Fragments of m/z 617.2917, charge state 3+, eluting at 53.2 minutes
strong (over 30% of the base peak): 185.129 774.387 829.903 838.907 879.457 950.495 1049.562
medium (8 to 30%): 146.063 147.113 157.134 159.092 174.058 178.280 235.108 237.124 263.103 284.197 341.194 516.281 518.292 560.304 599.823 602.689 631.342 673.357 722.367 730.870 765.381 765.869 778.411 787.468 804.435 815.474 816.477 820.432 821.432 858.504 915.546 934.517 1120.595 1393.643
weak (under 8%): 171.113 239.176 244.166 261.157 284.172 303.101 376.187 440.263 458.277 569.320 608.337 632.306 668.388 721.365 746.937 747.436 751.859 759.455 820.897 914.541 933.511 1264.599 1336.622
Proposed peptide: [Acetyl]-MESDFYLRYYVGHK, 99%
Theoretical neutral mass: 1848.8505 Da | Backbone bonds with an ion: 10 of 13 | Source protein: Protein mago nashi homolog (MAGOH, P61326) | Location: 1-14 | Organism: Homo sapiens
Matched peaks: a1 at 146.063 | y1 at 147.113 | b1 at 174.058 | y2 at 284.172 | b2 at 303.101 | y3 at 341.194 | y4 at 440.263 | y8^2 at 518.292 | y9^2 at 599.823 | y10^2 at 673.357 | y11^2 at 730.870 | y12-H2O^2 at 765.381 | y12-NH3^2 at 765.869 | y12^2 at 774.387 | y13-H2O^2 at 829.903 | y13^2 at 838.907

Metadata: Species listed for the study: Homo sapiens and Mus musculus. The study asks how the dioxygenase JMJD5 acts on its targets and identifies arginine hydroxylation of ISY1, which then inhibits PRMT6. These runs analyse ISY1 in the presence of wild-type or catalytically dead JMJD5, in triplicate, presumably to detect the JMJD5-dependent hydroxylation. Protease: trypsin. Spectra from Orbitrap Fusion Lumos, fragmentation method HCD.